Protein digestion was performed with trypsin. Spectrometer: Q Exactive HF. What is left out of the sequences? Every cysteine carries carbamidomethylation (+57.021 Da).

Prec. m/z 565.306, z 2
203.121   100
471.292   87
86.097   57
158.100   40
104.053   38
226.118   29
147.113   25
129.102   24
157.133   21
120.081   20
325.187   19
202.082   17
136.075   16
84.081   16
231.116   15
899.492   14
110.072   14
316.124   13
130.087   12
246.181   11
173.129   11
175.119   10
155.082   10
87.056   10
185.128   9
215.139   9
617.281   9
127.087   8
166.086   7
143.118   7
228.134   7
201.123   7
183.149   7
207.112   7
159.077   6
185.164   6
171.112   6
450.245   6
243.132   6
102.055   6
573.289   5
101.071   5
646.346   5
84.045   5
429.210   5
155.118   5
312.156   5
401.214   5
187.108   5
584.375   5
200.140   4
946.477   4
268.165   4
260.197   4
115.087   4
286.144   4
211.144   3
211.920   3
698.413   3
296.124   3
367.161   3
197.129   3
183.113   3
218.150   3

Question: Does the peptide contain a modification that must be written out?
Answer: Modifications to report: none.

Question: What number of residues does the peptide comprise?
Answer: Residues: 10.

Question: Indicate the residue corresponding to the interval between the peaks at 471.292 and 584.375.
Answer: They sit 113.083 apart, and that matches leucine or isoleucine (L/I) (residue mass 113.084).

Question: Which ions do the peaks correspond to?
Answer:
Imm-Q-NH3	84.05
Imm-K-NH3	84.08
Imm-L/I	86.10
Imm-N	87.06
Imm-Q	101.07
Imm-M	104.05
y1-H2O	129.10
y1-NH3	130.09
y1	147.11
int IP-CO	183.15
int VS	187.11
int NI-CO	200.14
int SN	202.08
a2	203.12
int IP	211.14
int PQ	226.12
int NI	228.13
b2	231.12
y2	246.18
int SNN	316.12
int NIP	325.19
int SNNI	429.21
y8^2	450.25
y4	471.29
y5	584.38
y6	698.41
y8	899.49

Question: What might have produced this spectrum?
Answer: MVSNNIPQVK (prob. 99%)

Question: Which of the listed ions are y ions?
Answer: y1, y2, y4, y5, y6 and y8.

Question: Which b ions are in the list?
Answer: b2.

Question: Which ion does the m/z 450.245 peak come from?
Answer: The signal at m/z 450.245 corresponds to y8^2, namely the last 8 residues (SNNIPQVK), charge 2+.

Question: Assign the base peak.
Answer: Assignment for m/z 203.121: a2, i.e. the first 2 residues (MV), charge 1+, minus CO.